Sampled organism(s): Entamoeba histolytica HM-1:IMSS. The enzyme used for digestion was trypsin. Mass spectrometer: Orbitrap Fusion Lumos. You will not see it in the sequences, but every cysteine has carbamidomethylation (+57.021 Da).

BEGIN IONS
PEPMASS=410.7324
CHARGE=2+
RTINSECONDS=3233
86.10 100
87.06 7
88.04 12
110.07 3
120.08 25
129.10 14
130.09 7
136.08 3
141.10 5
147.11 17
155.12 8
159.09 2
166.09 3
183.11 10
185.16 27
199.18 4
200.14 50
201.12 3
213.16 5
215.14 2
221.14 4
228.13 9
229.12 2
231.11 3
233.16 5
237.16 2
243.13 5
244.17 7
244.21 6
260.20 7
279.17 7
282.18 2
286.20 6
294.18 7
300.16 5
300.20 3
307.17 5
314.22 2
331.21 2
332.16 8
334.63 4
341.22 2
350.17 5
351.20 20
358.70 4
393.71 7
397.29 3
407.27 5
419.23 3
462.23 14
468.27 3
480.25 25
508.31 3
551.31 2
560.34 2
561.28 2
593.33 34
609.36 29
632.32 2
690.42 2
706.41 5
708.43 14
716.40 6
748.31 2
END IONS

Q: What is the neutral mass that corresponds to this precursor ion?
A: 819.450 Da, the result of (m/z minus 1.00728) times 2.

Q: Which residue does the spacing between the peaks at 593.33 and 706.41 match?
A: The distance between the peaks is 113.08, which fits the residue mass of leucine or isoleucine (L/I), 113.08.

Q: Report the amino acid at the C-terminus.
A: Lysine, K.

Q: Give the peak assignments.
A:
86.10 immonium L/I
87.06 a1
120.08 immonium F
129.10 y1-H2O
130.09 y1-NH3
147.11 y1
200.14 a2
215.14 internal IE-CO
228.13 b2
243.13 internal IE
294.18 y2
300.16 internal IEG
341.22 b3
351.20 y3
462.23 y4-H2O
480.25 y4
593.33 y5
706.41 y6

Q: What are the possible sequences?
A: NLIEGFK
Probability: 0.99
Other possibilities: none in contention
Probable second peptide in the scan: IVTTFLK (2+, m/z 411.26): b2 213.16, y2 260.20, y3 407.27, y4 508.31, y5 609.36, y6 708.43